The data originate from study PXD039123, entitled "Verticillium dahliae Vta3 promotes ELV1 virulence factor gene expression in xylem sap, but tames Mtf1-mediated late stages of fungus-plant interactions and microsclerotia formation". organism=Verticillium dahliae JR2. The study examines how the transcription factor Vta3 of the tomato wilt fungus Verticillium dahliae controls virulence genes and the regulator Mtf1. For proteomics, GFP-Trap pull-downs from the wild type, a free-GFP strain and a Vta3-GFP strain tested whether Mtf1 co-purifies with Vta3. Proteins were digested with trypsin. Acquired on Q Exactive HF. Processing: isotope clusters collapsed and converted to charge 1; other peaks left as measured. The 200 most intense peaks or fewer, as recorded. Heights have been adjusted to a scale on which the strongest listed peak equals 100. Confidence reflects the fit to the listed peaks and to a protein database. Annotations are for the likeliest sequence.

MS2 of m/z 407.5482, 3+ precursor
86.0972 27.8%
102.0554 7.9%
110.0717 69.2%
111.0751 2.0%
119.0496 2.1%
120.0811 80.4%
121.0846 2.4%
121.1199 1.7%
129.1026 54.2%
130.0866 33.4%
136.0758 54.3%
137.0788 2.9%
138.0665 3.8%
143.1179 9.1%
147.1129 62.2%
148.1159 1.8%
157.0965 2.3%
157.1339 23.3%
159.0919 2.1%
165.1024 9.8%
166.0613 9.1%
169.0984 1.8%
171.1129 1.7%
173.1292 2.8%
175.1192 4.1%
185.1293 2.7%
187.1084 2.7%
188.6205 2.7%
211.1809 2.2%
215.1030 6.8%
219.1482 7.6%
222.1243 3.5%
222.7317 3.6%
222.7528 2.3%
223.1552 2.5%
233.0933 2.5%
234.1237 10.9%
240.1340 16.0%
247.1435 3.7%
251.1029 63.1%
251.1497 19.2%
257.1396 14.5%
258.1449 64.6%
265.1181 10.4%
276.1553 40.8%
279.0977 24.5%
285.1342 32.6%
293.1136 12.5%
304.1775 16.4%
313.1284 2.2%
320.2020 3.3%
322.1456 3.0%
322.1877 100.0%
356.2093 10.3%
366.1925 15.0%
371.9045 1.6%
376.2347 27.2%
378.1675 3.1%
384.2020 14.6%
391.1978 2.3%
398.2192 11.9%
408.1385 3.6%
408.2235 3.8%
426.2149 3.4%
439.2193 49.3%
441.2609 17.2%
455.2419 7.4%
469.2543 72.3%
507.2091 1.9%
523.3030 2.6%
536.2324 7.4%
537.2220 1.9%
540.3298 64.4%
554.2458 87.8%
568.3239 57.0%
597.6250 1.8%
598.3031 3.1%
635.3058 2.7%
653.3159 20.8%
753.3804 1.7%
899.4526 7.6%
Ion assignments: immonium L/I = 86.10; immonium E = 102.06; immonium H = 110.07; immonium H 13C = 111.08; immonium F = 120.08; immonium F 13C = 121.08; y1-H2O = 129.10; y1-NH3 = 130.09; immonium Y = 136.08; immonium Y 13C = 137.08; y1 = 147.11; y1 13C = 148.12; a2 = 157.13; b2 = 185.13; int(VD-CO) = 187.11; int(VD) = 215.10; int(FV-CO) = 219.15; int(IH-CO) = 223.16; int(FV) = 247.14; int(DY-CO) = 251.10; int(IH) = 251.15; int(HF-CO) = 257.14; y2-H2O = 258.14; int(YE-CO) = 265.12; y2 = 276.16; int(DY) = 279.10; int(HF) = 285.13; int(YE) = 293.11; b3-H2O = 304.18; b3 = 322.19; int(VDY) = 378.17; int(HFV) = 384.20; int(IHF) = 398.22; int(DYE) = 408.14; y3 = 439.22; a4 = 441.26; b4 = 469.25; int(VDYE) = 507.21; y4-H2O = 536.23; y4-NH3 = 537.22; a5 = 540.33; y4 = 554.25; b5 = 568.32; y5-H2O = 635.31; y5 = 653.32; y7 = 899.45
Likeliest peptide: AIHFVVDYEK
How sure: secure, 99%
Close rivals: nothing close
Modified residues: none; Formula: C58H85N13O16; Theoretical neutral mass: 1219.6237 Da; Explained intensity: 87%; Backbone bonds with an ion: 8 of 9; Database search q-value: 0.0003; Protein: 4-aminobutyrate aminotransferase (BJF96_g9582, A0A2J8CPC2); Species: Verticillium dahliae; Residues whose order the peaks leave open: A1-I2